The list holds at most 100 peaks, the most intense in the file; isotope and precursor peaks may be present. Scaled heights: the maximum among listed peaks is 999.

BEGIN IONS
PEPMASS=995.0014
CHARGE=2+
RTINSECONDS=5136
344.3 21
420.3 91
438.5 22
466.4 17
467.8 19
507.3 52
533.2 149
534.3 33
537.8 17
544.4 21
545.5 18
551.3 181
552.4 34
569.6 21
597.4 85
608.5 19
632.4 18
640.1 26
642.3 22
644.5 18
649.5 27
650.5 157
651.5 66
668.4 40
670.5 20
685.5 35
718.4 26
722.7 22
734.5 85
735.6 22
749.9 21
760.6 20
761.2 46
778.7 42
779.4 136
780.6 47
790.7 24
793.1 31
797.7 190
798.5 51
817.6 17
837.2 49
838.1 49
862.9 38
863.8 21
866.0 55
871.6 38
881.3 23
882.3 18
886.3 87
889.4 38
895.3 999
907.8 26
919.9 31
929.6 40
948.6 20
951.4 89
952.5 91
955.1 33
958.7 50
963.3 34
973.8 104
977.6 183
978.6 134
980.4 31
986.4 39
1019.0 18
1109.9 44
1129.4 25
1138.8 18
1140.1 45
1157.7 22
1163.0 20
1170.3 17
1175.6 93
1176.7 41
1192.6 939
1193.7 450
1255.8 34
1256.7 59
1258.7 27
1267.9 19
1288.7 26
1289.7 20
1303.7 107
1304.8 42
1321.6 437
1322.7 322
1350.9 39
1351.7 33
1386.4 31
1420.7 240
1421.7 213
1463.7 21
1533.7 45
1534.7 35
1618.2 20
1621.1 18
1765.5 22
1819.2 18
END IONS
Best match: SLPASLVEPDFVM(+15.99)TDFAK(+6.02), probability 0.99
Modified residues: oxidation on M13 and a heavy SILAC label on K18
Precursor error: -1.3 ppm
Explained intensity: 65%
Species: Mus musculus
Observed mass: 1987.988 Da
Fragment ions:
551.3 → b6-H2O
552.4 → b6-H2O 13C
650.5 → b7-H2O
651.5 → b7-H2O 13C
668.4 → b7
734.5 → y6
735.6 → y6 13C
779.4 → b8-H2O
797.7 → b8
798.5 → b8 13C
886.3 → y16-H2O(2+)
895.3 → y16(2+)
951.4 → y17(2+)
980.4 → y8
1175.6 → y10-NH3
1176.7 → y10-NH3 13C
1192.6 → y10
1193.7 → y10 13C
1255.8 → b12
1303.7 → y11-H2O
1321.6 → y11
1322.7 → y11 13C
1420.7 → y12
1421.7 → y12 13C
1533.7 → y13
1534.7 → y13 13C

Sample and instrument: The sample comes from Mus musculus. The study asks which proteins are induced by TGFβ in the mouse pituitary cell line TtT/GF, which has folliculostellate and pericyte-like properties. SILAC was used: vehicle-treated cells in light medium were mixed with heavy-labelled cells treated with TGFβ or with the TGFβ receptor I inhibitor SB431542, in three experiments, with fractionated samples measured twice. Digestion protease: trypsin. Spectrometer: LTQ Orbitrap. Fragments were measured at unit resolution, so match them within 0.5 m/z.